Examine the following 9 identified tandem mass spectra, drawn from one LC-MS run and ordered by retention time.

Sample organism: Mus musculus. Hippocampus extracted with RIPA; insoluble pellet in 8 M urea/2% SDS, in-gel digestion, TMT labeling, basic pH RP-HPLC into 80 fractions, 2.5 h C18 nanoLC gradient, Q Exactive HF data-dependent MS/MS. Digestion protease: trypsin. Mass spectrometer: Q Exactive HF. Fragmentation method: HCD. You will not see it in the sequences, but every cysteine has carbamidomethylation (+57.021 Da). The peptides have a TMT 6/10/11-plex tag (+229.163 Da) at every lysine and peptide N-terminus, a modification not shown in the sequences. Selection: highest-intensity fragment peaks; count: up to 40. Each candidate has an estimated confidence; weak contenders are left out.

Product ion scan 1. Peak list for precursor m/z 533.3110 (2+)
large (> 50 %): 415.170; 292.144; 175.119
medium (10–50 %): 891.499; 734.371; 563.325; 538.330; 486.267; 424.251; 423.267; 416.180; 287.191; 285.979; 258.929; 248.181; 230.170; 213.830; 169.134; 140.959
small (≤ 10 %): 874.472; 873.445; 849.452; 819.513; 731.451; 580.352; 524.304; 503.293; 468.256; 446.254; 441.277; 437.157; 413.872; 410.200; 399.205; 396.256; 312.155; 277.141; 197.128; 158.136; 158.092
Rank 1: GHRPVDR, 85%; else other, 15%
Taxon: Mus musculus
Observed mass: 1064.607 Da
Marked peaks: 175.12 y1 | 563.33 b3-NH3 | 230.17 whole tag | 891.50 b6 | 486.27 y4 | 287.19 b1 | 424.25 b2 | 446.25 b6^2 | 396.26 a2 | 158.09 y1-NH3 | 524.30 parent-H2O^2 | 468.26 y4-H2O | 312.16 internal PVD | 580.35 b3 | 874.47 b6-NH3

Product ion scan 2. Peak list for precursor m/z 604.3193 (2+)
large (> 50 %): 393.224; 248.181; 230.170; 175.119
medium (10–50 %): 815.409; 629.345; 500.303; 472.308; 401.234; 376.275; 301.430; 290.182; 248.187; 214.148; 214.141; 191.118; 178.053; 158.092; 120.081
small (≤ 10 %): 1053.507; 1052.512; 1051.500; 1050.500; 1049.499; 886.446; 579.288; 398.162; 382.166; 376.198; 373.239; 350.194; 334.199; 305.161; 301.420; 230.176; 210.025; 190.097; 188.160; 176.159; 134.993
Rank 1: GNVEADAFR, 99%
Taxon: Mus musculus
Observed mass: 1206.624 Da
Marked peaks: 393.22 y3 | 230.17 whole tag | 175.12 y1 | 815.41 b6 | 120.08 imm F | 629.35 b4 | 500.30 b3 | 158.09 y1-NH3 | 472.31 a3 | 401.23 b2 | 579.29 y5 | 305.16 y2-NH3 | 886.45 b7 | 376.20 y3-NH3 | 373.24 a2

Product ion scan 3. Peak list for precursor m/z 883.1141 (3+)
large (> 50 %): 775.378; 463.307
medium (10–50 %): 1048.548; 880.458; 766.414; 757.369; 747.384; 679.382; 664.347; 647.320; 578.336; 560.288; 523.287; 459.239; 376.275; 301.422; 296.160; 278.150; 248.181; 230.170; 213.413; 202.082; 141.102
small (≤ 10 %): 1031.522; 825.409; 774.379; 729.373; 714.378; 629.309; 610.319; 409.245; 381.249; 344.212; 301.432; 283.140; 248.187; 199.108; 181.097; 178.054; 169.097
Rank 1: NDTSQPPTLNSSQPANSTDSK, 99%
Taxon: Mus musculus
Observed mass: 2646.320 Da
Marked peaks: 775.38 b5 | 463.31 y2 | 230.17 whole tag | 1048.55 y8 | 747.38 a5 | 647.32 b4 | 757.37 b5-H2O | 459.24 b2 | 278.15 internal PPT-H2O | 523.29 internal PPTLN | 296.16 internal PPT | 679.38 y4 | 560.29 b3 | 766.41 y5 | 376.28 y1 | 578.34 y3 | 202.08 internal NS | 141.10 internal PA-CO | 880.46 y6 | 169.10 internal PA | 283.14 internal PAN | 610.32 internal PPTLNS | 409.25 internal PPTL | 629.31 b4-H2O | 181.10 internal PT-H2O | 344.21 b1 | 1031.52 y8-NH3 | 199.11 internal PT

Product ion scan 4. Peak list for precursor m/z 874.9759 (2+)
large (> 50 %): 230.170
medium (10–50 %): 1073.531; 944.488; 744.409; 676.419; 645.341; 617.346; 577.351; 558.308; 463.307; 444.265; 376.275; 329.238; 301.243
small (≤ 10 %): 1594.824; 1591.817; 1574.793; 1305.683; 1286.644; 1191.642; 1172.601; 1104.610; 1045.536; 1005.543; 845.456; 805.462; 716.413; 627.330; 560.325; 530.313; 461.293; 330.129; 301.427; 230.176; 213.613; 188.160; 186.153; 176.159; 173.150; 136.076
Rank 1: VDNSVEAEVNSK, 99%
Taxon: Mus musculus
Observed mass: 1747.937 Da
Marked peaks: 230.17 whole tag | 444.27 b2 | 645.34 b4 | 1073.53 b8 | 329.24 b1 | 577.35 y3 | 301.24 a1 | 463.31 y2 | 376.28 y1 | 676.42 y4 | 617.35 a4 | 558.31 b3 | 744.41 b5 | 944.49 b7 | 716.41 a5 | 1005.54 y7 | 805.46 y5 | 1172.60 b9 | 1305.68 y10 | 1191.64 y9 | 1104.61 y8 | 530.31 a3 | 627.33 b4-H2O | 1045.54 a8 | 330.13 internal EAE | 560.33 y3-NH3 | 1286.64 b10

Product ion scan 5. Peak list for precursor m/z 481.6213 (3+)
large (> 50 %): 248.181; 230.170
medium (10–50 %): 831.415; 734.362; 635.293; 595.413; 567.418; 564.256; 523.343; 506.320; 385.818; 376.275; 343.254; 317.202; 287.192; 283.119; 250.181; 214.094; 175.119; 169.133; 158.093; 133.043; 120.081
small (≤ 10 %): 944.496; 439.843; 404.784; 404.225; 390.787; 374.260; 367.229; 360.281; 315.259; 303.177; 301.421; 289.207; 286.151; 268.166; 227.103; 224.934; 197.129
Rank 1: LRLPVACTQR, 99%
Taxon: Mus musculus
Observed mass: 1441.842 Da
Marked peaks: 230.17 whole tag | 175.12 y1 | 635.29 y5 | 595.41 b3-NH3 | 831.42 y7 | 250.18 b2^2 | 564.26 y4 | 343.25 b1 | 158.09 y1-NH3 | 133.04 imm C(cam) | 734.36 y6 | 315.26 a1 | 303.18 y2 | 404.78 b5^2 | 268.17 internal PVA | 404.23 y3 | 944.50 y8 | 286.15 y2-NH3

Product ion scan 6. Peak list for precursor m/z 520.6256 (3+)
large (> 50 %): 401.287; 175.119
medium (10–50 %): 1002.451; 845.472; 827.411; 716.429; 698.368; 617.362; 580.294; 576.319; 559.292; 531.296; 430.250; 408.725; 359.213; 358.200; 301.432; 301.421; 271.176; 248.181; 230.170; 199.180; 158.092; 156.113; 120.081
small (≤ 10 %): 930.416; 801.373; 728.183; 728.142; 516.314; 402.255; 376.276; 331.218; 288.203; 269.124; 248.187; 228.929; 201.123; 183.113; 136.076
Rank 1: EAEREVTDLLR, 99%
Taxon: Mus musculus
Observed mass: 1558.855 Da
Marked peaks: 175.12 y1 | 401.29 y3 | 580.29 b8^2 | 230.17 whole tag | 617.36 y5 | 559.29 b3 | 430.25 b2 | 158.09 y1-NH3 | 698.37 b4-NH3 | 827.41 b5-NH3 | 359.21 b1 | 845.47 y7 | 271.18 y2-NH3 | 716.43 y6 | 358.20 b4^2 | 531.30 a3 | 331.22 a1 | 516.31 y4 | 288.20 y2 | 201.12 internal VT | 183.11 internal VT-H2O | 402.26 a2

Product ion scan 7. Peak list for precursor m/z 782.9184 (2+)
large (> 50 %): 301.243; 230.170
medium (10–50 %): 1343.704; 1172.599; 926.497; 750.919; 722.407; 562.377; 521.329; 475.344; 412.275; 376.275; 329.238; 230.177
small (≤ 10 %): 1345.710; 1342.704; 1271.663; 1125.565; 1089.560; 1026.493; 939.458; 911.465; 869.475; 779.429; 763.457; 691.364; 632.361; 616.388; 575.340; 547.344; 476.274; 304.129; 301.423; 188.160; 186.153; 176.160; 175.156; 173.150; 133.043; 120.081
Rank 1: VM[Oxidation]YGFCSVK, 99%
Taxon: Mus musculus
Observed mass: 1563.822 Da
Marked peaks: 230.17 whole tag | 301.24 a1 | 329.24 b1 | 376.28 y1 | 412.28 b2-CH4SO | 562.38 y3 | 750.92 parent-CH4SO^2 | 1172.60 y8-CH4SO | 475.34 y2 | 926.50 y6 | 722.41 y4 | 632.36 b4-CH4SO | 575.34 b3-CH4SO | 1089.56 y7 | 1026.49 b7-CH4SO | 779.43 b5-CH4SO | 939.46 b6-CH4SO | 869.48 y5 | 476.27 b2 | 120.08 imm F | 133.04 imm C(cam) | 1125.57 b8-CH4SO

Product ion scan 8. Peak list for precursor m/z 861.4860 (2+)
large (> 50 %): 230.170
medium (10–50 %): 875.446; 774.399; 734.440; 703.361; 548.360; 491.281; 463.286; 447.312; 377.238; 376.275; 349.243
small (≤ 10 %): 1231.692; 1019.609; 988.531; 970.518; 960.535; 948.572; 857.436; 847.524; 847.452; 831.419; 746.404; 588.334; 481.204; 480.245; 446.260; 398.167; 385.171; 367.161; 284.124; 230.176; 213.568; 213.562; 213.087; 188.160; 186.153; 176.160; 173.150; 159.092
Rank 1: FNPDATIWTAK, 99%
Taxon: Mus musculus
Observed mass: 1720.957 Da
Marked peaks: 230.17 whole tag | 491.28 b2 | 377.24 b1 | 703.36 b4 | 376.28 y1 | 349.24 a1 | 734.44 y4 | 548.36 y3 | 447.31 y2 | 875.45 b6 | 463.29 a2 | 774.40 b5 | 988.53 b7 | 159.09 imm W | 847.52 y5 | 857.44 b6-H2O | 284.12 internal PDA | 385.17 internal PDAT | 1019.61 y7 | 847.45 a6 | 948.57 y6 | 588.33 b3 | 1231.69 y9 | 213.09 internal PD | 970.52 b7-H2O | 960.54 a7 | 746.40 a5 | 398.17 internal NPDA

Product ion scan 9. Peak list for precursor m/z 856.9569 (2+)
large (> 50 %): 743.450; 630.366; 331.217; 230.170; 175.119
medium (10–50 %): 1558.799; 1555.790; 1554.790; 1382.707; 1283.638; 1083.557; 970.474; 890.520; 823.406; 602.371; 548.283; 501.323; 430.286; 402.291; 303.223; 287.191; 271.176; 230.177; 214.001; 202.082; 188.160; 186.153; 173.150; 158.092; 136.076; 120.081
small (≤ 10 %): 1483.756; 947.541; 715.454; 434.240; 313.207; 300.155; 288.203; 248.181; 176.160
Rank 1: TVAEIFGNSNYLR, 90%
Taxon: Mus musculus
Observed mass: 1711.899 Da
Marked peaks: 230.17 whole tag | 630.37 b4 | 331.22 b1 | 175.12 y1 | 743.45 b5 | 430.29 b2 | 120.08 imm F | 303.22 a1 | 501.32 b3 | 136.08 imm Y | 1283.64 y11 | 1083.56 y9 | 970.47 y8 | 402.29 a2 | 602.37 a4 | 271.18 y2-NH3 | 1382.71 y12 | 890.52 b6 | 158.09 y1-NH3 | 823.41 y7 | 548.28 y4-NH3 | 202.08 internal NS | 300.16 internal VAE | 715.45 a5 | 434.24 y3-NH3 | 288.20 y2 | 947.54 b7